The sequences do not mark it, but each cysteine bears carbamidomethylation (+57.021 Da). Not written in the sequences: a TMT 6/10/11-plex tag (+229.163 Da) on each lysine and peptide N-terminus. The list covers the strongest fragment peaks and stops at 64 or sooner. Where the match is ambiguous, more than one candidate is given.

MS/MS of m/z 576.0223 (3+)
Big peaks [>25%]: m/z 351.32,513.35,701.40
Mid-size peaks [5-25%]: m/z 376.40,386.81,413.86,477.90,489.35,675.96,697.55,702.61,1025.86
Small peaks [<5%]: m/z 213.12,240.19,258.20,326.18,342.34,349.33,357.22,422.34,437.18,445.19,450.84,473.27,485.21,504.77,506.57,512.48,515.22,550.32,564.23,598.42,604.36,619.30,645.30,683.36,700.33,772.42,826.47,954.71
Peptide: LAALVEQAPDLK (very high)
Modified residues: only the fixed ones
Monoisotopic mass: 1725.0442 Da
Mass error: +0.5 ppm
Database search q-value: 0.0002
Protein: Dynein heavy chain 8 (PAPYR_5947, A0ABQ8ULL9)
Order taken from the database: L1-L4
Marked peaks:
y1 376.40
y2 489.35
y3 604.36
y4 701.40
y4²⁺ 351.32
y5 772.42
y5²⁺ 386.81
y6²⁺ 450.84
y7²⁺ 515.22
b4 598.42
b5 697.55
b6 826.47
b6²⁺ 413.86
b7 954.71
b7²⁺ 477.90
b8 1025.86
b8²⁺ 513.35
b10²⁺ 619.30
b11²⁺ 675.96

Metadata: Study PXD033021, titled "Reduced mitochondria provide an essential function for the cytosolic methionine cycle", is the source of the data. The sample was taken from Paratrimastix pyriformis. Digestion enzyme: trypsin. Instrument: Orbitrap Fusion, CID. Expect fragment mass errors of up to 0.5 m/z.